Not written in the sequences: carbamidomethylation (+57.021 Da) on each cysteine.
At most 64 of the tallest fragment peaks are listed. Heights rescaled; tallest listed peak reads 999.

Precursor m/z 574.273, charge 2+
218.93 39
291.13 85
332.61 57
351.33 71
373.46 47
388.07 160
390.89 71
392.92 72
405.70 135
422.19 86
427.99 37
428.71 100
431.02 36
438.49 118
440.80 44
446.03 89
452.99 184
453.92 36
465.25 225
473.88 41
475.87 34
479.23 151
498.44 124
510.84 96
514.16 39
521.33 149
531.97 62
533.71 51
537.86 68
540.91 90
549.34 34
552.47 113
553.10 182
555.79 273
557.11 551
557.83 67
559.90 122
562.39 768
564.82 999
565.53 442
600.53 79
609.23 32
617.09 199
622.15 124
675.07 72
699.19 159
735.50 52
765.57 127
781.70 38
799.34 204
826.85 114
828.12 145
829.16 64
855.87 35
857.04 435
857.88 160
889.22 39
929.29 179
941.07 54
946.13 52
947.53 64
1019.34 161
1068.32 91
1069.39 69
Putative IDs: {"AFTEHGVDGSK": "confident, 99%"}
Elemental formula: C49H74N14O18
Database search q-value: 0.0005
Precursor neutral mass: 1146.531 Da
Order taken from the database: A1-F2, G6-D8, G9-K11
Labelled peaks:
| m/z | ion |
|---|---|
| 218.93 | b2 |
| 291.13 | y3 |
| 388.07 | y4-H2O |
| 431.02 | b4-H2O |
| 465.25 | y9^2 |
| 562.39 | y6 |
| 564.82 | parent-H2O^2 |
| 699.19 | y7 |
| 828.12 | y8 |
| 829.16 | y8 isotope |
| 857.04 | b8 |
| 857.88 | b8 isotope |
| 929.29 | y9 |

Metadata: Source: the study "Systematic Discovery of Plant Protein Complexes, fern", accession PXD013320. Source organism: Ceratopteris richardii. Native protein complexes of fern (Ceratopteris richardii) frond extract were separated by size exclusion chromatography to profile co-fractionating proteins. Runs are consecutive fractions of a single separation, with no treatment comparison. Sample details: run type: fraction series; material: frond extract; extract: native extract, size exclusion chromatography. Digestion: trypsin. The instrument used was Orbitrap Fusion. Fragment tolerance: 0.5 m/z.